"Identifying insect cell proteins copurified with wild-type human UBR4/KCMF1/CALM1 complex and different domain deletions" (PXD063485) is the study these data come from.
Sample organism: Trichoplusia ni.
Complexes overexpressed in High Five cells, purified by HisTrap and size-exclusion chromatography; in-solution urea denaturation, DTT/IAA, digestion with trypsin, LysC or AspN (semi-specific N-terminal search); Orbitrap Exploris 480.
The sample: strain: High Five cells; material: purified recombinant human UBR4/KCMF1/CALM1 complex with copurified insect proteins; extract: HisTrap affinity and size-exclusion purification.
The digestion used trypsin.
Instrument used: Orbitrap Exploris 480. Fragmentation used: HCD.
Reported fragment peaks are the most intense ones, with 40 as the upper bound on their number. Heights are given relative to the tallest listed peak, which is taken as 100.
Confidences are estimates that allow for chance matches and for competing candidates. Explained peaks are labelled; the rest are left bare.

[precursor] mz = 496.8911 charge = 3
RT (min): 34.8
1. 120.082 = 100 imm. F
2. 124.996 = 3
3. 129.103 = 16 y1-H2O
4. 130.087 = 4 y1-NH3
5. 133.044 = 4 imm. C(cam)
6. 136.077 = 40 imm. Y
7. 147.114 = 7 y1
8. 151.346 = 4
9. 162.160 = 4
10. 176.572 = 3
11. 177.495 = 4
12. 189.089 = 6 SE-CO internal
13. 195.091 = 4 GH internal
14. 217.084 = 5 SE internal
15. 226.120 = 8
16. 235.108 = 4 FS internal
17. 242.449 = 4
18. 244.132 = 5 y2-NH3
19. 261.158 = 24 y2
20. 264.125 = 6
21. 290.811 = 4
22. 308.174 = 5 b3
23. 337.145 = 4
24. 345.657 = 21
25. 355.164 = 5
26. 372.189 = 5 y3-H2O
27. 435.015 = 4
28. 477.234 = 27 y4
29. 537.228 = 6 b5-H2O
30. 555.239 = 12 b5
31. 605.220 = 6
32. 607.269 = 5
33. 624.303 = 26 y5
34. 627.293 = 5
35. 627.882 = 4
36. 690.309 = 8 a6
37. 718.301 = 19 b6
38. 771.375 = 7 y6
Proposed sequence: LGHSC(+57.02)YFFSENK (prob. 0.99)
Theoretical neutral mass: 1487.6503 Da; Matched intensity: 78%; Bond coverage: 7 of 11; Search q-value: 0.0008; Source protein: Uncharacterized protein LOC113502602 (LOC113502602, A0A7E5WIT2); Residues: 47-58; Species: Trichoplusia ni; Order not fixed by the main ion series: L1-H3, S4-C5, S9-E10